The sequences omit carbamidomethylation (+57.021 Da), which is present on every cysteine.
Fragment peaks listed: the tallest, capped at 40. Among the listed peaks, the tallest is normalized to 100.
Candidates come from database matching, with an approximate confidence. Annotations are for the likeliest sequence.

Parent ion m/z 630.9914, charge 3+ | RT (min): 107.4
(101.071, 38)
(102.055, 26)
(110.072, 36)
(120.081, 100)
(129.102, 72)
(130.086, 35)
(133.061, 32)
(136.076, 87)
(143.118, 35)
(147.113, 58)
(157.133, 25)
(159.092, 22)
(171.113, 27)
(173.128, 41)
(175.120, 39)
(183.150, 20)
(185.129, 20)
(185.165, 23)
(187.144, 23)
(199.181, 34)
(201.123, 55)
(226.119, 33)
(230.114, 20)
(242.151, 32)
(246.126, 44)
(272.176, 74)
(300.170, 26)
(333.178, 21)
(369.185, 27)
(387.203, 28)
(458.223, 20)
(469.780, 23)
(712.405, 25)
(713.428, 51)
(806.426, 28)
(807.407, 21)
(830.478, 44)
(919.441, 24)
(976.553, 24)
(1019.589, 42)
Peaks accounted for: [(147.113, "y1"), (830.478, "y8"), (129.102, "y1-H2O"), (130.086, "y1-NH3"), (246.126, "a2"), (101.071, "Q immonium")]
Possible peptides:
* CLDSIAATTQAQGLTNVK 60%

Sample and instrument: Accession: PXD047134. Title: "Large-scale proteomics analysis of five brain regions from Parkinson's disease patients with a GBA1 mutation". The sample derives from Homo sapiens. Experimental condition: material: brain tissue; clinical group: idiopathic Parkinson's disease. Proteins were cut into peptides with trypsin. Mass spectrometer: Q Exactive HF. Fragmentation method: HCD.